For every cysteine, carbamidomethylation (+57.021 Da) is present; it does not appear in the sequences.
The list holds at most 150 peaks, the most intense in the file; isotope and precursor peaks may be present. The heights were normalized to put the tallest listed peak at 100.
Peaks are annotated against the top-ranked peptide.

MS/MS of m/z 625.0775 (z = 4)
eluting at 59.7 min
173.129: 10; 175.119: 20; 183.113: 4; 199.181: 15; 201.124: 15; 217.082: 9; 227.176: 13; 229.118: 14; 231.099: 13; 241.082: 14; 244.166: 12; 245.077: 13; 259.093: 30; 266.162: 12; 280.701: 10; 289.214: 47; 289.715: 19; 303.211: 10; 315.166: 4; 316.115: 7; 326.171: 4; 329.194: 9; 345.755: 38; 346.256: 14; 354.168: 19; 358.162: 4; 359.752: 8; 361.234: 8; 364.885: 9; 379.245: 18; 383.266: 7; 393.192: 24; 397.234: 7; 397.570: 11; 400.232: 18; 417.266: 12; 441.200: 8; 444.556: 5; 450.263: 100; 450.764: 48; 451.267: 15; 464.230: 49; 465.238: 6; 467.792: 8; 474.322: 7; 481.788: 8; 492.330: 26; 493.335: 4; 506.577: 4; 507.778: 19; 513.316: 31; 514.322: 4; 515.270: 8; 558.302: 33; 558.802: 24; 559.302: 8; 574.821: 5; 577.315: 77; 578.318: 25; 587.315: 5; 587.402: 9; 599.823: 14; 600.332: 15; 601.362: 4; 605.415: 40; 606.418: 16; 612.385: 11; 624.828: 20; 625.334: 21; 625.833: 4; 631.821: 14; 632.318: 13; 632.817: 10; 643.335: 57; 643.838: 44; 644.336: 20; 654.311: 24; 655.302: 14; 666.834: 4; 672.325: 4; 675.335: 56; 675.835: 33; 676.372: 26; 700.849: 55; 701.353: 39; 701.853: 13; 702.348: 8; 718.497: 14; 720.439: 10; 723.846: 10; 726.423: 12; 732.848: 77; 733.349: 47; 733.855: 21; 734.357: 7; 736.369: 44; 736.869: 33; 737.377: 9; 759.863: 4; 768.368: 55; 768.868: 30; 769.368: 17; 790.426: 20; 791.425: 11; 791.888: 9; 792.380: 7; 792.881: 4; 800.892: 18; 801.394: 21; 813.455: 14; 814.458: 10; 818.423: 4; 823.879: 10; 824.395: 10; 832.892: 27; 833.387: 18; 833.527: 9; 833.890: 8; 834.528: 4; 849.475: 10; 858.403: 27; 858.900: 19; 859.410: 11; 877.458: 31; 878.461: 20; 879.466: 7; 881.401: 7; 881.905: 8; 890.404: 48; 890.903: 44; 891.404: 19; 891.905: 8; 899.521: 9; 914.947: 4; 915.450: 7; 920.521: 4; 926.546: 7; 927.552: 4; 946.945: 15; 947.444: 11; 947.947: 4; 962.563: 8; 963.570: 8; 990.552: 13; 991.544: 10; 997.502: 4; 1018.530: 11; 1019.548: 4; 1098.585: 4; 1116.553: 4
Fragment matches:
175.119: y1 +R
899.521: y8
450.263: y8++
507.778: y9++ +D
558.302: y10++ +T
631.821: y11++ +M[Oxidation]
675.335: y12++ +S
732.848: y13++ +D
768.368: y14++ +A
832.892: y15++ +E
890.404: y16++ +D
946.945: y17++ +L
266.162: b2 +HK
379.245: b3 +I
492.330: b4 +I
605.415: b5 +I
303.211: b5++
718.497: b6 +L
359.752: b6++
833.527: b7 +D
417.266: b7++
962.563: b8 +E
481.788: b8++
574.821: b10++ +AD
599.823: y11-CH4SO++
643.335: y12-CH4SO++
700.849: y13-CH4SO++
723.846: y13-H2O++
736.369: y14-CH4SO++
800.892: y15-CH4SO++
823.879: y15-H2O++
858.403: y16-CH4SO++
881.401: y16-H2O++
914.947: y17-CH4SO++
361.234: b3-H2O
474.322: b4-H2O
587.402: b5-H2O
316.115: internal-DEA
358.162: internal-LDE
450.764: y8++ 13C
451.267: y8++ 13C2
493.335: b4 13C
558.802: y10++ 13C
559.302: y10++ 13C2
606.418: b5 13C
632.318: y11++ 13C
632.817: y11++ 13C2
643.838: y12-CH4SO++ 13C
644.336: y12-CH4SO++ 13C2
675.835: y12++ 13C
701.353: y13-CH4SO++ 13C
701.853: y13-CH4SO++ 13C2
733.349: y13++ 13C
733.855: y13++ 13C2
734.357: y13++ 13C3
736.869: y14-CH4SO++ 13C
737.377: y14-CH4SO++ 13C2
768.868: y14++ 13C
769.368: y14++ 13C2
801.394: y15-CH4SO++ 13C
833.387: y15++ 13C
833.890: y15++ 13C2
834.528: b7 13C
858.900: y16-CH4SO++ 13C
881.905: y16-H2O++ 13C
890.903: y16++ 13C
891.404: y16++ 13C2
891.905: y16++ 13C3
915.450: y17-CH4SO++ 13C
947.444: y17++ 13C
947.947: y17++ 13C2
963.570: b8 13C
Best candidate: HKIIILDEADSM[Oxidation]TDGAQQALRR (99%)
Modifications: oxidation on M12; Molecular formula: C104H177N33O36S; Theoretical neutral mass: 2496.2755 Da; Bond coverage: 14 of 21; Species: Homo sapiens; Precursor neutral mass: 2496.281 Da; Order not shown by the fragments: H1-K2, G15-R21

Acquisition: In terms of species, the sample is from Homo sapiens. Protease used: trypsin. Peptide fragmentation: HCD.